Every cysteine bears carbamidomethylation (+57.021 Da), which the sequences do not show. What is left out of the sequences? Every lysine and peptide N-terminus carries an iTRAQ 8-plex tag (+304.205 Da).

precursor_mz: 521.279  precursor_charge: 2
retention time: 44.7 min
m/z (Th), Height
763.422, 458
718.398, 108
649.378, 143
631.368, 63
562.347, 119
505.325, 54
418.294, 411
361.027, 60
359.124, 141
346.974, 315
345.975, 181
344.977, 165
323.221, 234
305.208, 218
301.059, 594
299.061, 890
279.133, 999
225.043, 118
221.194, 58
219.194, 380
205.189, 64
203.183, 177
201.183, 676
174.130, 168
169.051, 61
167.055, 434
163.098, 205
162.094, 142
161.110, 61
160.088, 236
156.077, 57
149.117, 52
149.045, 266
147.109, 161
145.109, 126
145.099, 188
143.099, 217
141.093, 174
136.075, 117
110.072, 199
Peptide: LSGSNPY
Assignment confidence: fairly high
Lower-ranked matches: none
Modifications: only the fixed ones; Molecular formula: C39[13C]7H72N11[15N]O15; Calculated mass: 1040.5445 Da; Matched intensity: 27%; Cleavages seen: 5 of 6; Protein: Alpha-actinin-4 (ACTN4, O43707); Taxon: Homo sapiens; Order not fixed by the main ion series: P6-Y7
Peak labels: {"y2": 279.133, "b1": 418.294, "b2": 505.325, "b3": 562.347, "b4": 649.378, "b5": 763.422, "b4-H2O": 631.368, "imm. Y": 136.075, "intact tag": 305.208}

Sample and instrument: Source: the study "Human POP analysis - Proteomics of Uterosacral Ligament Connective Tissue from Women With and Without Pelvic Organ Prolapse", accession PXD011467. Sample source (organism): Homo sapiens. Conditions of this sample: material: uterosacral ligament connective tissue. Proteins were proteolysed with trypsin. The instrument was Q Exactive.